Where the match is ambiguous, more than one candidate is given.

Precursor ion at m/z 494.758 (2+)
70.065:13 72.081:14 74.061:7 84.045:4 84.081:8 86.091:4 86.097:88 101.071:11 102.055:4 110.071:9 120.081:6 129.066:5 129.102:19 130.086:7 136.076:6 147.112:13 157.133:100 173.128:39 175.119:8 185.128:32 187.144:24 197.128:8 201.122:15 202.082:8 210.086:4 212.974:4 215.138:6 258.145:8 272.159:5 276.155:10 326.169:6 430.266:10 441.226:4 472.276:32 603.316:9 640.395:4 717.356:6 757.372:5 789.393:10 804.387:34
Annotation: y1 at 147.112; y2 at 276.155; y4 at 472.276; y5 at 603.316; y6 at 717.356; y7 at 804.387; b2 at 185.128; b3 at 272.159; y1-18 at 129.102; y1-17 at 130.086; y2-18 at 258.145; a2 at 157.133; int. LS-28 at 173.128; int. PV at 197.128; int. LS at 201.122; int. SN at 202.082; int. PVE at 326.169; P immonium at 70.065; V immonium at 72.081; E-18 immonium at 84.045; K-17 immonium at 84.081; L/I immonium at 86.097; E immonium at 102.055
Ranking:
1. ALSNMPVEK 99%
Intensity explained: 79%; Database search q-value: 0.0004; Precursor neutral mass: 987.501 Da; Order not shown by the fragments: A1-L2, P6-V7

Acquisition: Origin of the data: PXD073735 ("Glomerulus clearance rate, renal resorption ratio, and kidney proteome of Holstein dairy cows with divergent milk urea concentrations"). The sample is from Bos taurus. Experimental condition: strain: German Holstein; material: kidney cortex and medulla; medium: total mixed ration, 15% crude protein. Proteolytic enzyme: trypsin. Acquisition instrument: Q Exactive HF.